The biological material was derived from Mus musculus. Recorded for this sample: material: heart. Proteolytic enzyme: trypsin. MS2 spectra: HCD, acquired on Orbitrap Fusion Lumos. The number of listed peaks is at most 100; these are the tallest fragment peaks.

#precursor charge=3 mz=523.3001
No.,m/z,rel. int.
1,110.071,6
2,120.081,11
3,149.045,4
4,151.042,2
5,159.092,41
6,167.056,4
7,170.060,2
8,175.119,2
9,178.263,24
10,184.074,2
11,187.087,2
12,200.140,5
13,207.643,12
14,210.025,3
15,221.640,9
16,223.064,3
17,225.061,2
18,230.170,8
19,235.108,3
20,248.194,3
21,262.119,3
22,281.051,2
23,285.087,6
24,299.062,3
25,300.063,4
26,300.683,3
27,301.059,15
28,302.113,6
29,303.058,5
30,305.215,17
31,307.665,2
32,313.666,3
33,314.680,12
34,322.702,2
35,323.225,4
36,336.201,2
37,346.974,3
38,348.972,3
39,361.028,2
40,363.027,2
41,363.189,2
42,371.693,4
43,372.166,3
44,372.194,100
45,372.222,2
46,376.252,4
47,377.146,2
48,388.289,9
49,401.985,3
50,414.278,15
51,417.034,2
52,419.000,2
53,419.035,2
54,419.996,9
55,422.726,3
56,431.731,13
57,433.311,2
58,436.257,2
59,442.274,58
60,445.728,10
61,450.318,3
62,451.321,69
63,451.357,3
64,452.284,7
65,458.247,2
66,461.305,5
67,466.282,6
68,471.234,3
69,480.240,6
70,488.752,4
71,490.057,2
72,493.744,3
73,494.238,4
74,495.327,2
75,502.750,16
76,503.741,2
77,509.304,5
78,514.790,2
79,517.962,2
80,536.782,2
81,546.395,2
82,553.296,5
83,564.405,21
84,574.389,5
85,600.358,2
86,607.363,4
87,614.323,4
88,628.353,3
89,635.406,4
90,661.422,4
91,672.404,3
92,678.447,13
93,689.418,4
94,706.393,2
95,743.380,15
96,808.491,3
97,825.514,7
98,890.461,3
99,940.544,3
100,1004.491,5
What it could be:
1. [+304.2071]-HWDFNIK[+304.2071] (secure, 99%)
Modifications: a TMTpro tag on the N-terminus and a TMTpro tag on K7
Calculated mass: 1566.8804 Da
Explained intensity: 62%
Bonds covered: 6 of 6
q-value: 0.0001
Taxon: Mus musculus
Precursor neutral mass: 1566.878 Da
Order taken from the database: none
Peak labels: {"y1": 451.321, "y2": 564.405, "y3": 678.447, "y4": 825.514, "y5": 940.544, "b1": 442.274, "b1(2+)": 221.640, "b2": 628.353, "b2(2+)": 314.680, "b3": 743.380, "b3(2+)": 372.194, "b4(2+)": 445.728, "b5": 1004.491, "b5(2+)": 502.750, "y1-H2O": 433.311, "y2-H2O": 546.395, "y3-NH3": 661.422, "y4-NH3": 808.491, "b3-H2O(2+)": 363.189, "b5-H2O(2+)": 493.744, "b5-NH3(2+)": 494.238, "a1": 414.278, "a2": 600.358, "internal-FN": 262.119, "internal-WD": 302.113, "internal-DFN": 377.146, "imm(H)": 110.071, "imm(F)": 120.081, "imm(W)": 159.092, "intact tag": 305.215}